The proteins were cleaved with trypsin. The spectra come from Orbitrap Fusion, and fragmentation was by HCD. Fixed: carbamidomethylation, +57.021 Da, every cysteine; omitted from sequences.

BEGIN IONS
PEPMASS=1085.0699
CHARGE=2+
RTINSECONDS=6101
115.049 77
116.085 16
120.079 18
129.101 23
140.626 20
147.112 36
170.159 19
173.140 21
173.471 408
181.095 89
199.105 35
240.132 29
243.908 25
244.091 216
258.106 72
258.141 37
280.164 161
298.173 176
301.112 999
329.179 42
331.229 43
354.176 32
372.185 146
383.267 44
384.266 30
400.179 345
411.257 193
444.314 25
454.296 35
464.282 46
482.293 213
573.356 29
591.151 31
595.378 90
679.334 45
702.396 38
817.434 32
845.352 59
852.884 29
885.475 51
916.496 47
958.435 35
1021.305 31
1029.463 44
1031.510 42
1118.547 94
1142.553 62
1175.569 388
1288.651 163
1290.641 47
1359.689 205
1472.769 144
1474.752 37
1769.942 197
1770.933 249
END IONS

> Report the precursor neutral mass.
2168.125 Da, obtained as 2 × (m/z − 1.00728).

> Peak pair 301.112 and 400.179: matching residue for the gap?
For a gap of 99.067, the match is valine (V), with residue mass 99.068.

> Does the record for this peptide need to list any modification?
Yes. Modification entry: carbamylation on the N-terminus.

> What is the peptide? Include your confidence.
(carb)-AEGVPTVIAIGSDVDEEILAK
Confidence: strong
Could also be: n/a

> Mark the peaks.
115.05 (b1) | 129.10 (y1-H2O) | 147.11 (y1) | 181.10 (PT-H2O internal) | 199.11 (PT internal) | 240.13 (IGS-H2O internal) | 244.09 (b2) | 258.14 (IGS internal) | 280.16 (VPT-H2O internal) | 298.17 (VPT internal) | 301.11 (b3) | 329.18 (AIGS internal) | 331.23 (y3) | 372.19 (a4) | 400.18 (b4) | 411.26 (PTVI internal) | 444.31 (y4) | 482.29 (PTVIA internal) | 573.36 (y5) | 595.38 (PTVIAI internal) | 679.33 (b7-H2O) | 702.40 (y6) | 885.48 (y17++) | 916.50 (y8) | 1031.51 (y9) | 1118.55 (y10) | 1175.57 (y11) | 1288.65 (y12) | 1359.69 (y13) | 1472.77 (y14) | 1769.94 (y17) | 1770.93 (y17 isotope)